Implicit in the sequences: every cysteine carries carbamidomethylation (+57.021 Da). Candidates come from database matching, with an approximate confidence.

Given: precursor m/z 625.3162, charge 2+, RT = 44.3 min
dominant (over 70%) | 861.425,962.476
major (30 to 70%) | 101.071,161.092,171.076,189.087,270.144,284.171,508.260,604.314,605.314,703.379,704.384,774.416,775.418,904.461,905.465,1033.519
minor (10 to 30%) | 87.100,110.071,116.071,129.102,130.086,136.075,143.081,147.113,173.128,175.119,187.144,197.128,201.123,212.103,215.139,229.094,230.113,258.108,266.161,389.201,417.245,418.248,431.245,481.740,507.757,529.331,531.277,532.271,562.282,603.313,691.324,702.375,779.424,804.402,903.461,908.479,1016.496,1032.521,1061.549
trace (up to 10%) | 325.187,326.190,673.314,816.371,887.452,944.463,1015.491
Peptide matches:
* STVTGIEMFHK | very high, 99%
Molecular formula: C55H88N14O17S
Calculated monoisotopic mass: 1248.6173 Da
Bond coverage: 9 of 10
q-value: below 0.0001
Protein match: Elongation factor Tu (100121273, A0A7M7H1V9)
Position in protein: 306-316
Order not fixed by the main ion series: S1-T2
What each peak is: 147.11 -> y1+; 284.17 -> y2+; 431.25 -> y3+; 562.28 -> y4+; 691.32 -> y5+; 804.40 -> y6+; 861.43 -> y7+; 962.48 -> y8+; 481.74 -> y8++; 1061.55 -> y9+; 531.28 -> y9++; 189.09 -> b2+; 389.20 -> b4+; 129.10 -> y1-H2O+; 130.09 -> y1-NH3+; 266.16 -> y2-H2O+; 673.31 -> y5-H2O+; 944.46 -> y8-H2O+; 171.08 -> b2-H2O+; 270.14 -> b3-H2O+; 161.09 -> a2+; 110.07 -> H immonium

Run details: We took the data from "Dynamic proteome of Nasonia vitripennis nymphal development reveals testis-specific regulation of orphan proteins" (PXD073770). Sample organism: Nasonia vitripennis. Proteomic profiling of heads, legs and testes of Nasonia vitripennis males across four successive pupal stages (white, red-eyed white, bicolor, black nymph), with a focus on testis differentiation. Each tissue and stage was sampled as three independent pools of 64 wasps. Proteolysis was carried out with trypsin. Instrument for these spectra: Q Exactive HF.